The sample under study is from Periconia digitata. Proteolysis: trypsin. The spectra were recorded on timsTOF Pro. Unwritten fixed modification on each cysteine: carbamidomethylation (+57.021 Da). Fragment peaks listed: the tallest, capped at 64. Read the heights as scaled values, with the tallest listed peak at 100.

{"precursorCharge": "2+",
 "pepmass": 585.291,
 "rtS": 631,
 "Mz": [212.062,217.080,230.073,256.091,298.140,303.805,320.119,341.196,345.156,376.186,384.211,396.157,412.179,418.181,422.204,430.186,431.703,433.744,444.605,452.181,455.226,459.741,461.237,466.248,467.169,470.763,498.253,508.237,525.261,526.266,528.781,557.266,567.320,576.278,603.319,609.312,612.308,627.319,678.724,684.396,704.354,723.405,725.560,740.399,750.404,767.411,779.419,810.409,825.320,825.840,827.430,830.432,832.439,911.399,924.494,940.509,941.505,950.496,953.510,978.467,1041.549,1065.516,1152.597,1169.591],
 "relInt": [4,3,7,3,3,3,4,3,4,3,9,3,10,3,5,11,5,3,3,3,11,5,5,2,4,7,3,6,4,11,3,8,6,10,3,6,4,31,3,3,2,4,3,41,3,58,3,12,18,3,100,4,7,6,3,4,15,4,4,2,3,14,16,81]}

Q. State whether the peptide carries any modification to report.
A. None to report.

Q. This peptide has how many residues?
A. It has 11 residues.

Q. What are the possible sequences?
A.
1) DNLSITANGHK (secure, 99%)

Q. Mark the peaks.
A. [(212.062, "b2-18"), (230.073, "b2"), (341.196, "y3"), (412.179, "b4-18"), (430.186, "b4"), (455.226, "y4"), (470.763, "y9^2+"), (525.261, "b5-18"), (526.266, "y5"), (576.278, "precursor-18^2+"), (609.312, "y6-18"), (627.319, "y6"), (740.399, "y7"), (810.409, "y8-17"), (827.430, "y8"), (940.509, "y9")]